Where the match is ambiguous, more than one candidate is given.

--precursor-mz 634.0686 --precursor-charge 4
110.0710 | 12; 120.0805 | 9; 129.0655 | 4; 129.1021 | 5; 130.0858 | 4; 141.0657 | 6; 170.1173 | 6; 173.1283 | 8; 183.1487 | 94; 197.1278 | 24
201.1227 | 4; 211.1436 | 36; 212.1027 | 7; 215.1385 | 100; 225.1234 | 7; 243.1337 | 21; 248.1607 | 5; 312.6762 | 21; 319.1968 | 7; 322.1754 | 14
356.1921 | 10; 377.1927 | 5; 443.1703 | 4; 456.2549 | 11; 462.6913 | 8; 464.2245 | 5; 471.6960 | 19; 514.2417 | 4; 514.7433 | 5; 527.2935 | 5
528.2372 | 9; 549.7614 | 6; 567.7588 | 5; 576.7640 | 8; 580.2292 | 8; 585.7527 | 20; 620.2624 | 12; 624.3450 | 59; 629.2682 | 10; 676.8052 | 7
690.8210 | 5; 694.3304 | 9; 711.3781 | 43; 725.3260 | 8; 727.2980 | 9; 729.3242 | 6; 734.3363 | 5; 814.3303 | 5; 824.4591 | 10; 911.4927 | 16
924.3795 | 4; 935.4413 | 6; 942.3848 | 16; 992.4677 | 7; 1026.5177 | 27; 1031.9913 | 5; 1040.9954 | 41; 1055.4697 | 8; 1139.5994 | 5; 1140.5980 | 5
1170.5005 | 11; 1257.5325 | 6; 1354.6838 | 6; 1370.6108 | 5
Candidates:
  ELPLPNAC[Carbamidomethyl]HFSQIN[Deamidated]SLSPAHATK (high, 99%)
Modifications: carbamidomethylation on C8 and deamidation on N14 | Formula: C111H173N31O35S | Calculated monoisotopic mass: 2532.2431 Da | Matched intensity: 73% | Backbone bonds with an ion: 15 of 22 | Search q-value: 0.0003 | Residues the ladder does not order: E1-L2, P3-L4, A7-F10, S11-Q12, T22-K23
Fragment ions: [(110.0710, "imm. H"), (120.0805, "imm. F"), (129.1021, "y(1)-H2O+"), (130.0858, "y(1)-NH3+"), (173.1283, "internal-SL-CO"), (183.1487, "internal-LP-CO"), (201.1227, "internal-SL"), (211.1436, "internal-LP"), (212.1027, "internal-PN"), (215.1385, "a(2)+"), (225.1234, "b(2)-H2O+"), (243.1337, "b(2)+"), (248.1607, "y(2)+"), (312.6762, "y(6)++"), (319.1968, "y(3)+"), (322.1754, "b(3)-H2O+"), (356.1921, "y(7)++"), (377.1927, "internal-PAHA"), (443.1703, "internal-PNAC[Carbamidomethyl]"), (456.2549, "y(4)+"), (527.2935, "y(5)+"), (580.2292, "internal-PNAC[Carbamidomethyl]H"), (624.3450, "y(6)+"), (694.3304, "y(19)+++"), (711.3781, "y(7)+"), (727.2980, "internal-PNAC[Carbamidomethyl]HF"), (824.4591, "y(8)+"), (911.4927, "y(9)+"), (935.4413, "y(17)++"), (992.4677, "y(18)++"), (1026.5177, "y(10)+"), (1031.9913, "y(19)-H2O++"), (1040.9954, "y(19)++"), (1139.5994, "y(11)+"), (1140.5980, "y(11)+ M+1"), (1354.6838, "y(13)+")]

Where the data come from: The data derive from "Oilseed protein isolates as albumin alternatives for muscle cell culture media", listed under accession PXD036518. Alkaline extraction (pH 12.5), acid precipitation (pH 4.5), resolubilization at pH 7.2, 3 kDa ultrafiltration; DTT/IAA, S-trap trypsin digestion; nanoLC C18 100-min gradient, Orbitrap Exploris 480 DDA. Recorded for this sample: organism: Brassica napus; material: rapeseed protein isolate; extract: alkaline extraction, acid precipitation, soluble at pH 7.2, ultrafiltration 3 kDa. Proteins were cut into peptides with trypsin. The fragmentation method was HCD, and the measurements were made on Orbitrap Exploris 480.